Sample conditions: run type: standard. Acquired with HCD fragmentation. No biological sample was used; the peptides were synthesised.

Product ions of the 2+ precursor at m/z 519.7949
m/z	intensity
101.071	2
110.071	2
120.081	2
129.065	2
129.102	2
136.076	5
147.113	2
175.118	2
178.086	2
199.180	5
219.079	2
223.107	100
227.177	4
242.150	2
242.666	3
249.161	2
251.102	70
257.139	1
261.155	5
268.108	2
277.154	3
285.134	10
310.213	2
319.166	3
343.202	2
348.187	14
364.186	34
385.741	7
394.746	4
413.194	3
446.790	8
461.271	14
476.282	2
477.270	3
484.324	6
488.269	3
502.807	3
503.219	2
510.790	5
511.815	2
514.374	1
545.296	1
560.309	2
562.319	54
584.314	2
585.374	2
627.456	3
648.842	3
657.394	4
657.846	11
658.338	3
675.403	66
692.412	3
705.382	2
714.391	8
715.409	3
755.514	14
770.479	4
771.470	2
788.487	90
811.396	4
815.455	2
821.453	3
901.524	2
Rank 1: SYLLTLSNK (0.99)
Chemical formula: C47H79N11O15 | Monoisotopic mass: 1037.5757 Da | Precursor mass error: -0.4 ppm | Explained intensity: 79% | Bonds covered: 8 of 8 | Measured neutral mass: 1037.575 Da | Order not fixed by the main ion series: none
Peak assignments:
y1-H2O+: 129.102
immonium Y: 136.076
y1+: 147.113
int. LL-CO: 199.180
a2+: 223.107
int. LL: 227.177
int. YL-CO: 249.161
b2+: 251.102
y2+: 261.155
int. YL: 277.154
y3+: 348.187
b3+: 364.186
y7-H2O++: 385.741
y7++: 394.746
y4+: 461.271
y8++: 476.282
b4+: 477.270
precursor-H2O++: 510.790
y5-NH3+: 545.296
b5-H2O+: 560.309
y5+: 562.319
y6-H2O+: 657.394
y6+: 675.403
y7-H2O+: 770.479
y7+: 788.487